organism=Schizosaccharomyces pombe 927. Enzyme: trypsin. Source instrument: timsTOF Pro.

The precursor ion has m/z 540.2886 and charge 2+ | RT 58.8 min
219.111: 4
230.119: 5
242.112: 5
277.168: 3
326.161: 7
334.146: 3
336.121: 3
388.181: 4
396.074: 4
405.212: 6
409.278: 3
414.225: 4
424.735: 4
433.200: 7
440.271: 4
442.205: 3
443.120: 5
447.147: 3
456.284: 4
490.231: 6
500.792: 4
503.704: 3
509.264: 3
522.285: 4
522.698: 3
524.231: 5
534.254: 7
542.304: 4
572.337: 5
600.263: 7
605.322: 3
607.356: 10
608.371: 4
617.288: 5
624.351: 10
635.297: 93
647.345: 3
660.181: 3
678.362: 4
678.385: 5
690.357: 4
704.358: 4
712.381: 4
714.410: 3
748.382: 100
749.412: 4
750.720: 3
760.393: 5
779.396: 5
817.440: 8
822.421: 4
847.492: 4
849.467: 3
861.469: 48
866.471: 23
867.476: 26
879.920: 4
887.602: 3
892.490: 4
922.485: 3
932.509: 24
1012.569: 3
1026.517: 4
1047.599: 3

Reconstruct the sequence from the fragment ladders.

For the precursor at m/z 540.2886 in charge state 2+, the neutral mass is 1078.563 Da.

We read the y series from the C-terminus, starting from water plus a proton (19.018):
y? 405.212: +386.194 = a gap (residues unknown)
y? 534.254: +129.042 = E
y? 635.297: +101.043 = T
y? 748.382: +113.085 = L/I
y? 861.469: +113.087 = L/I
y? 932.509: +71.040 = A
Whole peptide (MH+) minus the last y ion: 147.06 = F

That gives FALLTE<386.194>; these steps do not settle the rest. L stands for leucine or isoleucine, which have the same mass.

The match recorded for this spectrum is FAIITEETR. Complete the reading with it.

- ETR: calculated 386.191, observed 386.194
Its calculated mass is 1078.566 Da, and the precursor gives 1078.563.

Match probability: 99%
Matched peaks: 405.212 = y3, 534.254 = y4, 635.297 = y5, 748.382 = y6, 861.469 = y7, 932.509 = y8, 219.111 = b2, 388.181 = y3-NH3, 617.288 = y5-H2O